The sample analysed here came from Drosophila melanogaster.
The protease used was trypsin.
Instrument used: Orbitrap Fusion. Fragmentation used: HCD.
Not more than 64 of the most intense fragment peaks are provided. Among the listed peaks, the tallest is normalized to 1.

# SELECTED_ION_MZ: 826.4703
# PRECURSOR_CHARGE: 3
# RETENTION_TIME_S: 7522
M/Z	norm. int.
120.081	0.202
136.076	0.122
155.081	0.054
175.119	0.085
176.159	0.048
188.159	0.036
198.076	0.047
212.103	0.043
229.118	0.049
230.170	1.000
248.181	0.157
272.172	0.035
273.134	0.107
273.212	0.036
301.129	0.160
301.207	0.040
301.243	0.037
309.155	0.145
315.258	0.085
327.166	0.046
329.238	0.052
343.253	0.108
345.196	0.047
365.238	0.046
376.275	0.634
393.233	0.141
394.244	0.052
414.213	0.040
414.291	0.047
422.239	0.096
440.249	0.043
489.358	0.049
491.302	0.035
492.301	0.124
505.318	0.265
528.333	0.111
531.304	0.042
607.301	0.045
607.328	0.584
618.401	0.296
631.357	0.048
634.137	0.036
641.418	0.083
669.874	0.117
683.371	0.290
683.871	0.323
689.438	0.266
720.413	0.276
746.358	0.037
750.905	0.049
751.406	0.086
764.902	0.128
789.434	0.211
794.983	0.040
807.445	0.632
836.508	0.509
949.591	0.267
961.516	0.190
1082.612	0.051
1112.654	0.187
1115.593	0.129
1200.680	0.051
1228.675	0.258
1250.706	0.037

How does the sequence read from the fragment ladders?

Converting the precursor at m/z 826.4703 (3+) to neutral mass gives 2476.389 Da.

Starting from water plus a proton (19.018), the y series reads from the C-terminus:
y1 376.275: +357.257 = K(+229.16)
y2 505.318: +129.043 = E
y3 618.401: +113.083 = L/I
y4 689.438: +71.037 = A
y5 836.508: +147.070 = F
y6 949.591: +113.083 = L/I
y7 1112.654: +163.063 = Y
From: last y ion; to: whole peptide (MH+); difference: 1364.74 = unidentified residues

b ions: N-terminus first, starting mass one proton (1.007):
b1 393.233: +392.226 = Y with the terminal +229.16
b2 492.301: +99.068 = V
b3 607.328: +115.027 = D
b4 720.413: +113.085 = L/I
b5 807.445: +87.032 = S
b7 961.516: +154.071 = a gap consistent with G + P
b9 1115.593: +154.077 = a gap consistent with G + P
b10 1228.675: +113.082 = L/I

Across the two ladders, b 1228.675 to the complement of y 1112.654: 137.07 = H

What the steps support is [+229.1629]-YVDLS[gap 154.071][gap 154.077]LHYLFALEK[+229.1629]; they leave the rest open. Leu and Ile weigh the same, so both are written L.

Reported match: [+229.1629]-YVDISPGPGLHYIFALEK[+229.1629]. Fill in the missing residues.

Gap 154.071 -> PG (154.074)
Gap 154.077 -> PG (154.074)
Its calculated mass is 2476.377 Da, and the precursor gives 2476.389.

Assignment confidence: near certain, 99%
What each peak is: tag ion = 230.170 | y1 = 376.275 | b5 = 807.445 | b3 = 607.328 | y5 = 836.508 | b11(2+) M+1 = 683.871 | y3 = 618.401 | b11(2+) = 683.371 | b4 = 720.413 | y6 = 949.591 | y4 = 689.438 | y2 = 505.318 | b10 = 1228.675 | b5-H2O = 789.434 | immonium F = 120.081 | b7 = 961.516 | y7 = 1112.654 | int HY = 301.129 | int PGPG = 309.155 | b1 = 393.233 | b9 = 1115.593 | b12(2+) = 764.902 | b2 = 492.301 | immonium Y = 136.076 | int HY-CO = 273.134 | int PGPGL = 422.239 | int PG = 155.081 | a10 = 1200.680 | int DI = 229.118 | a1 = 365.238 | int GPG = 212.103 | int LHY = 414.213